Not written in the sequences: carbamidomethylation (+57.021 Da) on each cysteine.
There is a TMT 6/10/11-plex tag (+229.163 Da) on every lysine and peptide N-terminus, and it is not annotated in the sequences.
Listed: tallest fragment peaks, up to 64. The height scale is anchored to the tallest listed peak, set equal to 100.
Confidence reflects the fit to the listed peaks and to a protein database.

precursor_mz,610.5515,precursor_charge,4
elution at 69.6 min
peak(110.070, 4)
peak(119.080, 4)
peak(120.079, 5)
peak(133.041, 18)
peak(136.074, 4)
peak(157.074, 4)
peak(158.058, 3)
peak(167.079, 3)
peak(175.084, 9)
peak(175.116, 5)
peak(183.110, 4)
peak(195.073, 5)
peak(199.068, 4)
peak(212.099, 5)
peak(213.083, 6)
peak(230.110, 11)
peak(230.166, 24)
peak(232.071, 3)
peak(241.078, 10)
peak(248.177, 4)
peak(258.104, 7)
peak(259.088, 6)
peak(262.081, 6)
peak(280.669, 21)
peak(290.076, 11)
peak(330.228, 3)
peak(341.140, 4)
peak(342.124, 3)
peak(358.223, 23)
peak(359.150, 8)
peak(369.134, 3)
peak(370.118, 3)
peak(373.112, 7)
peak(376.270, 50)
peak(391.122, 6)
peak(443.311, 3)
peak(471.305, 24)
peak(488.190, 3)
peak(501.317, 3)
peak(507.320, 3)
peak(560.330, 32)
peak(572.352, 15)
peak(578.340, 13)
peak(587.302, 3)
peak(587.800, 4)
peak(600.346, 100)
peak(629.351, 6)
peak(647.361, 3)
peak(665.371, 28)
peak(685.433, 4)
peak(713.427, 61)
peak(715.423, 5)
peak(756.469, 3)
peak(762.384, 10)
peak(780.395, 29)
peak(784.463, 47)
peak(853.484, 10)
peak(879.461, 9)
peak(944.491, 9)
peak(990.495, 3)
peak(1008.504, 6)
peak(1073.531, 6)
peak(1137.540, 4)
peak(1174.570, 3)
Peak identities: y(1) (376.270) | y(2) (578.340) | y(3) (665.371) | y(4) (780.395) | y(5) (879.461) | y(6) (1008.504) | y(7) (1137.540) | b(1) (358.223) | b(2) (471.305) | b(3) (600.346) | b(4) (713.427) | b(5) (784.463) | b(6) (944.491) | b(7) (1073.531) | b(8) (1174.570) | y(2)-H2O (560.330) | y(3)-H2O (647.361) | y(4)-H2O (762.384) | y(6)-H2O (990.495) | a(1) (330.228) | a(2) (443.311) | a(3) (572.352) | a(4) (685.433) | a(5) (756.469) | int(TQ-H2O) (212.099) | int(TQ) (230.110) | int(AC) (232.071) | int(EE-H2O) (241.078) | int(QE) (258.104) | int(EE) (259.088) | int(CE-CO) (262.081) | int(CE) (290.076) | int(ETQ-H2O) (341.140) | int(ETQ) (359.150) | int(CET-H2O) (373.112) | int(CET) (391.122) | int(ETQE) (488.190) | Imm-C(cam) (133.041) | tag ion (230.166)
Top hit: QLELACETQEEVDSW(ox)K
Confidence in the match: fairly high, 90%
Formula: C99[13C]8H169N23[15N]2O37S; Calculated monoisotopic mass: 2438.2041 Da; Matched intensity: 83%; Bond coverage: 15 of 15; Precursor neutral mass: 2438.177 Da; Order not shown by the fragments: none

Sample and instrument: Taxonomy: Mus musculus. Proteolysis was carried out with trypsin. The instrument in this experiment was Orbitrap Exploris 240; ions were fragmented by HCD.